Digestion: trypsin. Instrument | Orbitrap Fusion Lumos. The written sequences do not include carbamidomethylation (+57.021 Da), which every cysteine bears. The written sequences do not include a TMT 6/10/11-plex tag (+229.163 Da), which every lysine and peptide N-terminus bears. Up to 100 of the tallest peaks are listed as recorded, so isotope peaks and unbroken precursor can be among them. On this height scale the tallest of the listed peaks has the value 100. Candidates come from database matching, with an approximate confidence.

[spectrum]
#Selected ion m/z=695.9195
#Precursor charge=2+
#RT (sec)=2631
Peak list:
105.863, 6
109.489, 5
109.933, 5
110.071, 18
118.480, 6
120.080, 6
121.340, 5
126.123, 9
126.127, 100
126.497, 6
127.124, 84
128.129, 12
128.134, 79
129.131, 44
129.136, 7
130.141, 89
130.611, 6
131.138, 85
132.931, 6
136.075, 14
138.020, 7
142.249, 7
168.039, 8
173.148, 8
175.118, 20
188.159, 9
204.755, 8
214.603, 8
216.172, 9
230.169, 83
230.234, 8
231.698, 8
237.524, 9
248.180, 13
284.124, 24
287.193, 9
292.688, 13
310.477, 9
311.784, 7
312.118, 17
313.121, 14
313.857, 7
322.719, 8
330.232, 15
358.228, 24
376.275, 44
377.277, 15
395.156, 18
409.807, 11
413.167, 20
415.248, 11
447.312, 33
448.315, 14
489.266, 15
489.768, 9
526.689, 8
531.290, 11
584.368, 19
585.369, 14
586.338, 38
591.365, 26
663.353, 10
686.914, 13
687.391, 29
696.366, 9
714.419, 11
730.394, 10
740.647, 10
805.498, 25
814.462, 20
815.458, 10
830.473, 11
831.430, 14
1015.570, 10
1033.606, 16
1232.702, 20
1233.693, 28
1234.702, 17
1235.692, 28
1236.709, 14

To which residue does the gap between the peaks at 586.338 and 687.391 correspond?
They sit 101.053 apart, and that matches threonine (T) (residue mass 101.048).

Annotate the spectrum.
  376.275 y1
  591.365 y3
  805.498 y5
  1033.606 y7
  358.228 b1
  586.338 b3
  687.391 b4
  330.232 a1
  686.914 parent-H2O++
  230.169 whole tag
  126.123 reporter ion
  126.127 reporter ion
  127.124 reporter ion
  128.129 reporter ion
  128.134 reporter ion
  129.131 reporter ion
  129.136 reporter ion
  130.141 reporter ion
  131.138 reporter ion
  377.277 y1 isotope

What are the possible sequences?
QLDTISQK
Match probability: 90%
Competing matches: none

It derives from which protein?
ADP ribosylation factor guanine nucleotide exchange factor 1 (ARFGEF1, A0ABI7WET4), residues 1773 to 1780.

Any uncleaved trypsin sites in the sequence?
It has none.